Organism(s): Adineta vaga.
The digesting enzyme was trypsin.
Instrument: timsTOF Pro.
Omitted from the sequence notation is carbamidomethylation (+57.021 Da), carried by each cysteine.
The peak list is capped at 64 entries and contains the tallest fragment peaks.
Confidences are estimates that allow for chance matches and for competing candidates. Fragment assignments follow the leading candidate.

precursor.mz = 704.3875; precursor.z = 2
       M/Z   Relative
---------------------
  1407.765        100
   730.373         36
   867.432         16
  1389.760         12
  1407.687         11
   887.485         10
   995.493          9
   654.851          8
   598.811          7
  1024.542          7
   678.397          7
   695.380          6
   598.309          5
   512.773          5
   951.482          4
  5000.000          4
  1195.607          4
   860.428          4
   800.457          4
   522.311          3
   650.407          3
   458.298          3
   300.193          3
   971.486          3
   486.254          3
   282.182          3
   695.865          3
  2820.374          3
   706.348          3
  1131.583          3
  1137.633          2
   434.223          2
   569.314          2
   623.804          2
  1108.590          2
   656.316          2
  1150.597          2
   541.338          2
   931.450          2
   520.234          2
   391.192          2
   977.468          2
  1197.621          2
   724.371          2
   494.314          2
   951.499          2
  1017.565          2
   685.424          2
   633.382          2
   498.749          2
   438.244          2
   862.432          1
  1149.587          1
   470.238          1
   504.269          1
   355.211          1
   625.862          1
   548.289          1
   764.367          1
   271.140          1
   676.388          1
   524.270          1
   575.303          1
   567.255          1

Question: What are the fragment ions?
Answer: b3-H2O = 282.182; b3 = 300.193; y3 = 391.192; y7^2+ = 434.223; y4 = 520.234; b5 = 541.338; y10^2+ = 598.309; y10^2+ isotope = 598.811; y11^2+ = 654.851; b6 = 678.397; parent-H2O^2+ = 695.380; parent-NH3^2+ = 695.865; y6 = 730.373; y7 = 867.432; y8-H2O = 977.468; y8 = 995.493; b9 = 1017.565; y9 = 1108.590; y10 = 1195.607; parent = 1407.765

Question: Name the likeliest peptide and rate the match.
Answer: VLSLQHPLEESR
Probability correct: 0.99